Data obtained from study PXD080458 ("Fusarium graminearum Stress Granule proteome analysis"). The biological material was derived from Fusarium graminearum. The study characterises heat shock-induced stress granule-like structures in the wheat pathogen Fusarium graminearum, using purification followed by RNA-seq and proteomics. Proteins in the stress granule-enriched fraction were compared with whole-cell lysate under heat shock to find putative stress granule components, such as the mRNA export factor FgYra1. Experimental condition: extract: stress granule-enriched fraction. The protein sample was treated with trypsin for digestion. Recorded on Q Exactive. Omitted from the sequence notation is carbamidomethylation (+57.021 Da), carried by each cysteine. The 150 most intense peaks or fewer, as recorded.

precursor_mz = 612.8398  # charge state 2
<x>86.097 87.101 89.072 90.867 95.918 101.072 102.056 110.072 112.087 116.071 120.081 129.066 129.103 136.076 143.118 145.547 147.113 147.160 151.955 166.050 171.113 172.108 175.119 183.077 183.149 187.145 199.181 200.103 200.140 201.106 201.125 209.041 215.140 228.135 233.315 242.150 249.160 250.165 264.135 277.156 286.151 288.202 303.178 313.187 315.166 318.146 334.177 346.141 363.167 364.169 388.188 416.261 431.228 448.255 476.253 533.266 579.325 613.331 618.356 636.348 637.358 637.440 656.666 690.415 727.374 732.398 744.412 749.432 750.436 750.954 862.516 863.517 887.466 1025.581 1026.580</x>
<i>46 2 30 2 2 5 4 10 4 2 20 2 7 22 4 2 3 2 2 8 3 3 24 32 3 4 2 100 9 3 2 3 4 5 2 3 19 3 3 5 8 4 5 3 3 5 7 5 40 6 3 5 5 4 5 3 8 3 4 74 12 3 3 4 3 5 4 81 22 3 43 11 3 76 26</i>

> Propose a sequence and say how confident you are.
  AQYILGYIQR (0.99)

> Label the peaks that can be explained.
b2 at 200.103; y6 at 749.432; y8 at 1025.581; y5 at 636.348; imm. L/I at 86.097; y7 at 862.516; b3 at 363.167; b2-NH3 at 183.077; y8 iso1 at 1026.580; y1 at 175.119; imm. Y at 136.076; y6 iso1 at 750.436; internal YI-CO at 249.160; y5 iso1 at 637.358; y7 iso1 at 863.517; y2-NH3 at 286.151; y4 at 579.325; internal LGY at 334.177; b3 iso1 at 364.169; y3 at 416.261; y2 at 303.178; b3-NH3 at 346.141; imm. Q at 101.072; b4 at 476.253; internal YI at 277.156; imm. R-NH3 at 112.087; a4 at 448.255; internal LG-CO at 143.118; a2 at 172.108; internal IQ at 242.150; internal YI-CO iso1 at 250.165; internal LG at 171.113; b2 iso1 at 201.106; imm. L/I iso1 at 87.101

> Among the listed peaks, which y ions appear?
y1, y2, y3, y4, y5, y6, y7 and y8.

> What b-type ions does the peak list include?
b2, b3 and b4.